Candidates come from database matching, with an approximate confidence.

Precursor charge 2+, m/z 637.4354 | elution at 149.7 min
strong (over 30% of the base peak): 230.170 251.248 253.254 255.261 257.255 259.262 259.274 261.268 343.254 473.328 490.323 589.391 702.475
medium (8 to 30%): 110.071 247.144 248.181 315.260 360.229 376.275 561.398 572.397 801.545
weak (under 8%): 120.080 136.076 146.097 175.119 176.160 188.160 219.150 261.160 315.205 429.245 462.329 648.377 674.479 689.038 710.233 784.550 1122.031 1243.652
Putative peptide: [TMT6plex]-LFVIVPK[TMT6plex]
Match confidence: 99%
PTMs: a TMT 6/10/11-plex tag on the N-terminus and a TMT 6/10/11-plex tag on K7
Molecular formula: C58[13C]8H110N10[15N]2O12
Error: -1.0 ppm
Intensity explained: 50%
Cleavages seen: 6 of 6
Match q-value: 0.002
Protein: RRM domain-containing protein (MGAL_10B062529, A0A8B6EXY4)
Position in protein: 120-126
Protein's organism: Mytilus galloprovincialis
Observed mass: 1272.856 Da
Annotation:
* 120.080 = F immonium
* 230.170 = tag ion
* 315.260 = a1
* 343.254 = b1
* 360.229 = internal FVI
* 376.275 = y1
* 462.329 = a2
* 473.328 = y2
* 490.323 = b2
* 561.398 = a3
* 572.397 = y3
* 589.391 = b3
* 674.479 = a4
* 702.475 = b4
* 784.550 = y5
* 801.545 = b5

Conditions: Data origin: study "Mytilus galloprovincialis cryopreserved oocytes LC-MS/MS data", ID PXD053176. This one is from Mytilus galloprovincialis. The sample: material: oocytes; multiplexed conditions: seawater control, DMSO 1.5 M, ethylene glycol 1.5 M, each cryoprotectant with flash freezing or monitored slow freezing; fraction: 8. The proteins had been digested by trypsin. What were the spectra measured on? LTQ Orbitrap Elite.